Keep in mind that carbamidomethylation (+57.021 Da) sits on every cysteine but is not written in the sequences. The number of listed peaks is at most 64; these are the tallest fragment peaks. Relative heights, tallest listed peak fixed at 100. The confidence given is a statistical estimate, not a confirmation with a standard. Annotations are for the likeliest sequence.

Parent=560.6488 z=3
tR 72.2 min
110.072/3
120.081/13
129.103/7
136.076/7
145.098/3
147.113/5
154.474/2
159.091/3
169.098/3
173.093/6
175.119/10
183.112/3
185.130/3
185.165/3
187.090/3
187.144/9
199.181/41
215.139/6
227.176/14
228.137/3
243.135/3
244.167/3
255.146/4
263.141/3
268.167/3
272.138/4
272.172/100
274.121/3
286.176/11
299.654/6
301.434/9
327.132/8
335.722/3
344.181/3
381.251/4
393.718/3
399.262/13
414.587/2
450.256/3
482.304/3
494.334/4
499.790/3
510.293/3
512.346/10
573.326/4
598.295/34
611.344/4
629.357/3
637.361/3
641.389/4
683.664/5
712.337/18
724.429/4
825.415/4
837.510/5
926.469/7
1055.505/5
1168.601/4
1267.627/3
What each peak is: 175.119 y1 +R, 272.172 y2 +P, 598.295 y5 +PND, 299.654 y5 2+, 712.337 y6 +N, 825.415 y7 +L, 926.469 y8 +T, 1055.505 y9 +E, 1168.601 y10 +L, 227.176 b2 +LI, 399.262 b4 +TA, 512.346 b5 +L, 255.146 y2-NH3, 381.251 b4-H2O, 494.334 b5-H2O, 837.510 b8-H2O, 199.181 a2, 145.098 int. TA-CO, 173.093 int. TA, 185.130 int. AL, 187.144 int. IT-CO, 215.139 int. IT, 228.137 int. LN, 243.135 int. LE, 268.167 int. ITA-H2O, 286.176 int. ITA, 327.132 int. PND, 344.181 int. LET
Shortlist:
  LITALLETLNPNDPR: very strong, 99%
Molecular formula: C74H126N20O24
Backbone bonds with an ion: 10 of 14
Measured neutral mass: 1678.925 Da

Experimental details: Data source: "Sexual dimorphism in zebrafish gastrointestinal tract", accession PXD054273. The sample was obtained from Danio rerio. Sample details: material: gastrointestinal tract. The peptides result from digestion with trypsin. Acquisition: HCD on Q Exactive HF.